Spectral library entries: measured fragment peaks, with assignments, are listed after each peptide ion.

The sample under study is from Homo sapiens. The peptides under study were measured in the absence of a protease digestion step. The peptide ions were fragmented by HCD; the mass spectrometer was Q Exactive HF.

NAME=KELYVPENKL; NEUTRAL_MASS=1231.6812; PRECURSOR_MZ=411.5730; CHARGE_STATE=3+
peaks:
  [86.098, 458] [L/I immonium]
  [89.061, 76]
  [120.082, 148]
  [129.104, 486]
  [132.103, 135] [y1]
  [133.088, 78]
  [136.077, 495] [Y immonium]
  [183.151, 120]
  [184.075, 128]
  [199.110, 146] [PE-28 internal]
  [209.094, 108] [PE-18 internal]
  [226.121, 279]
  [227.105, 254] [PE internal]
  [240.137, 151] [b2-18]
  [243.148, 313] [NK internal]
  [244.131, 79]
  [247.147, 364]
  [249.162, 85] [LY-28 internal]
  [258.148, 429] [b2]
  [260.200, 162] [y2]
  [277.158, 87] [LY internal]
  [292.160, 132] [y5-17^2]
  [300.674, 1000] [y5^2]
  [337.154, 105]
  [341.149, 296] [PEN internal]
  [353.222, 123] [b3-18]
  [357.217, 122] [y3-17]
  [371.233, 233] [b3]
  [374.243, 257] [y3]
  [406.201, 86] [ELY internal]
  [421.212, 240]
  [469.245, 248] [PENK internal]
  [485.276, 132] [y4-18]
  [487.256, 190] [b8^2]
  [503.288, 122] [y4]
  [506.303, 130] [a4]
  [516.287, 166] [b4-18]
  [534.297, 964] [b4]
  [600.341, 683] [y5]
  [633.367, 113] [b5]
Conf.: 99%

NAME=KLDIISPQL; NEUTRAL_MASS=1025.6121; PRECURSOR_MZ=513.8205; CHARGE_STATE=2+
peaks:
  [72.082, 180]
  [84.046, 85] [Q-17 immonium]
  [84.082, 219] [K-17 immonium]
  [86.098, 1000] [L/I immonium]
  [87.046, 54]
  [87.057, 38]
  [89.061, 44]
  [101.072, 108] [Q immonium]
  [102.056, 40]
  [110.073, 66]
  [115.088, 148]
  [120.082, 125]
  [129.104, 206]
  [132.103, 284] [y1]
  [133.087, 47]
  [136.077, 40]
  [157.135, 395]
  [170.094, 45]
  [171.115, 40]
  [185.094, 58] [SP internal]
  [185.130, 109]
  [197.167, 48]
  [199.183, 67]
  [201.125, 42] [IS internal]
  [213.765, 67]
  [226.121, 172] [PQ internal]
  [229.121, 68] [LD internal]
  [242.152, 42] [y2-18]
  [243.136, 56] [y2-17]
  [246.148, 38]
  [340.190, 122] [b3-17]
  [357.217, 109] [b3]
  [444.252, 48] [y4]
  [470.302, 44] [b4]
  [486.260, 61]
  [583.386, 73] [b5]
  [599.345, 52]
  [652.412, 57] [b6-18]
  [670.422, 141] [b6]
  [844.484, 53]
Conf.: 99%